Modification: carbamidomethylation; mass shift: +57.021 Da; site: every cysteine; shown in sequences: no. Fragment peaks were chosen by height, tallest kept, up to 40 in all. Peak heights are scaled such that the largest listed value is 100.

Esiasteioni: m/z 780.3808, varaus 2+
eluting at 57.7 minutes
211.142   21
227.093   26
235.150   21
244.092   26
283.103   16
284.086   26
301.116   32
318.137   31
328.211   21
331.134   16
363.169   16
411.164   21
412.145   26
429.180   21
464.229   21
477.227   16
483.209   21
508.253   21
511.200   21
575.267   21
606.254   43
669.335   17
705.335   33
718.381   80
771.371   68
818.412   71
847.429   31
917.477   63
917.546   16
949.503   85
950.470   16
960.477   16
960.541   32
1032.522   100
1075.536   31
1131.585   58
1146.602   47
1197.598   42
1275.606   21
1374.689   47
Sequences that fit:
#1 QGDQVDVLVENMGR, 0.99
Modified residues: none; Theoretical neutral mass: 1558.7410 Da; Precursor error: +3.9 ppm; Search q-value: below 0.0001; Protein: Galactosidase, beta 1-like (glb1l, A0A8K9XPJ7); Organism: Oncorhynchus mykiss
Fragment annotation:
b3-H2O 283.103
b3-NH3 284.086
b3 301.116
b4-H2O 411.164
b4-NH3 412.145
b4 429.180
y4 477.227
y9-NH3²⁺ 508.253
y6 705.335
precursor-H2O²⁺ 771.371
y7 818.412
y8 917.477
y9 1032.522
y10 1131.585
b11 1197.598
y12 1374.689

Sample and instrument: The biological source of the sample is Oncorhynchus mykiss. Experimental condition: material: posterior intestinal mucosa; treatment: Yersinia ruckeri biotype 2 (A7959-11) bath exposure; time: 3 days post exposure; extract: FASP tryptic digest. The proteins had been digested by trypsin. Which instrument? TripleTOF 5600.